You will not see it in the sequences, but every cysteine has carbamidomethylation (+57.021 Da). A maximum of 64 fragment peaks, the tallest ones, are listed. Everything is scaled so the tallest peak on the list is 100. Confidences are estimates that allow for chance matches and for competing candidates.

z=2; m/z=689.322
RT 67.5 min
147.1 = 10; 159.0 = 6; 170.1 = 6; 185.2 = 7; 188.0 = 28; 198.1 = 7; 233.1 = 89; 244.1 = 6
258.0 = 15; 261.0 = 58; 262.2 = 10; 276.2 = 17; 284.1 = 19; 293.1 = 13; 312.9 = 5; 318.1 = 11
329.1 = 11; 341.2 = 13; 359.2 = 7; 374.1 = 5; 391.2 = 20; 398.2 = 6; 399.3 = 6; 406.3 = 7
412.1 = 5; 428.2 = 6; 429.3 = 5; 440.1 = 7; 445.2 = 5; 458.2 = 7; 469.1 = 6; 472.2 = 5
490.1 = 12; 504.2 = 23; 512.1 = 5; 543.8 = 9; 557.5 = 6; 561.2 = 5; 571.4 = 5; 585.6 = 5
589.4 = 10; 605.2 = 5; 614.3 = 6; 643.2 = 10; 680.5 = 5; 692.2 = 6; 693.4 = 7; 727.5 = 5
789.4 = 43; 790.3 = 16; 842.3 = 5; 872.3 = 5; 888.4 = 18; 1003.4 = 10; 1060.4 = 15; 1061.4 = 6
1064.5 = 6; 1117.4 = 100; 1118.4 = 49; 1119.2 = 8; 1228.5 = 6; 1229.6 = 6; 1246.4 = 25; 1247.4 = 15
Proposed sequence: MEGGDVVWIDEK [almost certain, 99%]
Calculated monoisotopic mass: 1376.6282 Da | Backbone bonds with an ion: 10 of 11 | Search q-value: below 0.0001 | Source protein: Amidinotransferase (HMPREF0389_01353, D6GTB5) | Organism: Filifactor alocis | Precursor neutral mass: 1376.629 Da
Peak labels:
* 147.1 = y1
* 159.0 = W immonium
* 233.1 = a2
* 258.0 = y2-H2O
* 261.0 = b2
* 276.2 = y2
* 318.1 = b3
* 374.1 = y3-NH3
* 391.2 = y3
* 472.2 = b5-H2O
* 490.1 = b5
* 504.2 = y4
* 561.2 = a6
* 789.4 = y6
* 790.3 = y6 13C
* 888.4 = y7
* 1003.4 = y8
* 1060.4 = y9
* 1061.4 = y9 13C
* 1117.4 = y10
* 1118.4 = y10 13C
* 1228.5 = y11-H2O
* 1229.6 = y11-H2O 13C
* 1246.4 = y11
* 1247.4 = y11 13C

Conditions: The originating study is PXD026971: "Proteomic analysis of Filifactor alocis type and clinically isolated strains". The sample originates from Filifactor alocis. Experimental condition: material: cells; medium: fastidious anaerobe agar; time: 3 days; extract: tryptic digest (PreOmics iST). Enzyme: trypsin. Spectra were recorded on Orbitrap Fusion using HCD fragmentation. Fragment masses are of low resolution, good to about 0.5 m/z.